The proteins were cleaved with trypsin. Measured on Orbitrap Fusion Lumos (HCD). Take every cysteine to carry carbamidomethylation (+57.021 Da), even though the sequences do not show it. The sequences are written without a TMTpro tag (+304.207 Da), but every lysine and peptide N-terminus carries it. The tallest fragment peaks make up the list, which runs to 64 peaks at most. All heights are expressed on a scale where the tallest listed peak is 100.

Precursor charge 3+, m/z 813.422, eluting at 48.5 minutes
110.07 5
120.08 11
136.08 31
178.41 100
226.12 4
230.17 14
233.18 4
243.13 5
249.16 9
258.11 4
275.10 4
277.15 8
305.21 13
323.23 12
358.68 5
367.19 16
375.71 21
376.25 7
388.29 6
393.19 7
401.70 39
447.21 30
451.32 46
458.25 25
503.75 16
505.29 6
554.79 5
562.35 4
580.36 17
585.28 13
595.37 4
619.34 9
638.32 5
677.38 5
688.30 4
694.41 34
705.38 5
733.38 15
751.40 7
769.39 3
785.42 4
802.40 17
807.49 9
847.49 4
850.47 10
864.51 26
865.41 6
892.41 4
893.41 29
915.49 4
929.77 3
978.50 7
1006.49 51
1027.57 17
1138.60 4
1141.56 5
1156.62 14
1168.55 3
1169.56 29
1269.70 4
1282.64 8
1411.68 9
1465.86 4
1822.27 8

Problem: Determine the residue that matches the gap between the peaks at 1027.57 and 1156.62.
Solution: Spacing 129.05 -> glutamate (E), residue mass 129.04.

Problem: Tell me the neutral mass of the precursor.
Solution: The expression (m/z − 1.00728) × 3 evaluates to 2437.244 Da.

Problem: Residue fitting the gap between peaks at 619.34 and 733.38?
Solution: Delta = 114.04; match: asparagine (N) (residue mass 114.04).

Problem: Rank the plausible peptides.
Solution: AENNCLYIEYGINEK
Match confidence: 99%

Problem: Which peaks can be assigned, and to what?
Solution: Imm-Y 136.08 | IE internal 243.13 | LY-28 internal 249.16 | LY internal 277.15 | tag ion 305.21 | b(1) 376.25 | y(1) 451.32 | b(2) 505.29 | y(2)-18 562.35 | y(2) 580.36 | b(3) 619.34 | y(3)-17 677.38 | y(3) 694.41 | b(4) 733.38 | y(4) 807.49 | y(5)-17 847.49 | y(5) 864.51 | a(5) 865.41 | b(5) 893.41 | a(6) 978.50 | b(6) 1006.49 | y(6) 1027.57 | y(7)-18 1138.60 | a(7) 1141.56 | y(7) 1156.62 | b(7) 1169.56 | y(8) 1269.70 | b(8) 1282.64 | b(9) 1411.68

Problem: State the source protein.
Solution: Sterile alpha motif domain-containing protein 9 (SAMD9, Q5K651), residues 1534 to 1548.

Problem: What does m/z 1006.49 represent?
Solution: You are looking at b(6) at m/z 1006.49, which corresponds to the first 6 residues (AENNCL), charge 1+.

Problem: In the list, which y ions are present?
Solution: y1, y2, y3, y4, y5, y6, y7 and y8.

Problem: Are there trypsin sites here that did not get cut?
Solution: Zero missed sites.